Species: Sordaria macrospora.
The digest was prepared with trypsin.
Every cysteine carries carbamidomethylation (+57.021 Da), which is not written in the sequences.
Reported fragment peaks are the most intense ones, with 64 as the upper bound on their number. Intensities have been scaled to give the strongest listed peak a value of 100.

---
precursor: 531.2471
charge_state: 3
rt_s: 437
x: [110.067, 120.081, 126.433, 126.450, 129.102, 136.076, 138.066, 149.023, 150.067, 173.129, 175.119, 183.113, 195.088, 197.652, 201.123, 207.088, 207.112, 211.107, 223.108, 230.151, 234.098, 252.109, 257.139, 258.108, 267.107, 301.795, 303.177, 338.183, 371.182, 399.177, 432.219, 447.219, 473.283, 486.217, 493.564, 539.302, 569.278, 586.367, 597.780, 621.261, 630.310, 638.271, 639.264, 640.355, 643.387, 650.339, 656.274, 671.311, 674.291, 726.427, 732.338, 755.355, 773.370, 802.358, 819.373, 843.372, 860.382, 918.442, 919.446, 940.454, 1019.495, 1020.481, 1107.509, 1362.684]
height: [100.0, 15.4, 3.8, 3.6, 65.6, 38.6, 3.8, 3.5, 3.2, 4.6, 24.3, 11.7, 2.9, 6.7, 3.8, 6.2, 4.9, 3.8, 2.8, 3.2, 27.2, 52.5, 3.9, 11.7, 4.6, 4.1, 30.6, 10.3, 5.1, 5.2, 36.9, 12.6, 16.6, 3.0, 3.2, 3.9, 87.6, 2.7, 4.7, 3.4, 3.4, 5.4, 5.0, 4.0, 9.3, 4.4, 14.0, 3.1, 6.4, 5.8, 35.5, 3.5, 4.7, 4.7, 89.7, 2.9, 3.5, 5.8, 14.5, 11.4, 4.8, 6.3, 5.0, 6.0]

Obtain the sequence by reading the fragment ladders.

In neutral form, the 3+ precursor at m/z 531.2471 has a mass of 1590.719 Da.

y series read C-terminus first; origin at water plus a proton (19.018):
y1 175.119: +156.101 = R
y2 303.177: +128.058 = Q
y3 432.219: +129.042 = E
y4 569.278: +137.059 = H
y5 732.338: +163.060 = Y
y6 819.373: +87.035 = S
y7 918.442: +99.069 = V
y8 1019.495: +101.053 = T
From the final y ion to the whole peptide (MH+): 572.23 = a gap, not read here

b ladder, read from the N-terminal end, beginning with a proton (1.007):
b ion 252.109: +251.102 = perhaps H + N (order unknown)
b ion 399.177: +147.068 = F
b ion 486.217: +87.040 = S
b ion 674.291: +188.074 = perhaps G + M, or S + T (order unknown)
b ion 860.382: +186.091 = perhaps W, or S + V (order unknown)

From b 486.217, y 1019.495 and the neutral mass: 87.02 = S

These steps get as far as [gap 251.102]FSSTVSYHEQR, leaving the gaps open.

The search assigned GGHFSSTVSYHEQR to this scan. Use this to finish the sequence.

251.102 = GGH (calculated 251.102)
The whole peptide comes to 1590.718 Da, against 1590.719 measured.

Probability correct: 0.99
Marked peaks:
ion	m/z
immonium F	120.081
immonium Y	136.076
internal TV-CO	173.129
y1	175.119
internal TV-H2O	183.113
internal GH	195.088
internal TV	201.123
b3-H2O	234.098
b3	252.109
internal EQ	258.108
internal HE	267.107
y2	303.177
a4	371.182
b4	399.177
y3	432.219
b5	486.217
y4	569.278
b7-H2O	656.274
b7	674.291
y5	732.338
b8-H2O	755.355
y6-NH3	802.358
y6	819.373
b9	860.382
y7	918.442
y8	1019.495